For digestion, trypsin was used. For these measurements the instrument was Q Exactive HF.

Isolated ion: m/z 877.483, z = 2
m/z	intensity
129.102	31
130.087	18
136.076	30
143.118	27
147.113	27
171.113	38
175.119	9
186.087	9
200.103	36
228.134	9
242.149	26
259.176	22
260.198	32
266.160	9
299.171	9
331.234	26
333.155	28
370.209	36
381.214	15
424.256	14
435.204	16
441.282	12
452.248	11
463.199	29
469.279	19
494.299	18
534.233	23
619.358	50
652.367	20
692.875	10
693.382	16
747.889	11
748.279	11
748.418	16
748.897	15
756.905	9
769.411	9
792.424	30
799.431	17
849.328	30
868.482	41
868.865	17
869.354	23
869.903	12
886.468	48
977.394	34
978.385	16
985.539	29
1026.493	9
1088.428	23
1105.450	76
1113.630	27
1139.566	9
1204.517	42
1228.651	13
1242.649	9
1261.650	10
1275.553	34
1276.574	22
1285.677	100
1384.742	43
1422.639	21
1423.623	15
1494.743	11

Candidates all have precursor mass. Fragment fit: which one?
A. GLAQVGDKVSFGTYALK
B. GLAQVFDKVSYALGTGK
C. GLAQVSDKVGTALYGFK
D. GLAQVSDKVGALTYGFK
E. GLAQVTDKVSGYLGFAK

It is A, GLAQVGDKVSFGTYALK. How many b and y ions does each candidate match? 23 for A, 10 for B, 11 for C, 11 for D and 10 for E.

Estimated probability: 0.90
Ions assigned: 129.102 y1-H2O, 130.087 y1-NH3, 136.076 imm. Y, 143.118 a2, 147.113 y1, 171.113 b2, 200.103 internal AQ, 228.134 internal QV, 242.149 b3, 260.198 y2, 299.171 internal AQV, 331.234 y3, 370.209 b4, 441.282 a5, 452.248 b5-NH3, 469.279 b5, 494.299 y4, 652.367 y6, 692.875 y13++, 693.382 y13++ iso1, 747.889 b15++, 756.905 y14++, 769.411 b8, 792.424 y15++, 799.431 y7, 868.482 b9, 886.468 y8, 985.539 y9, 1113.630 y10, 1228.651 y11, 1242.649 b13-H2O, 1285.677 y12, 1384.742 y13, 1494.743 b15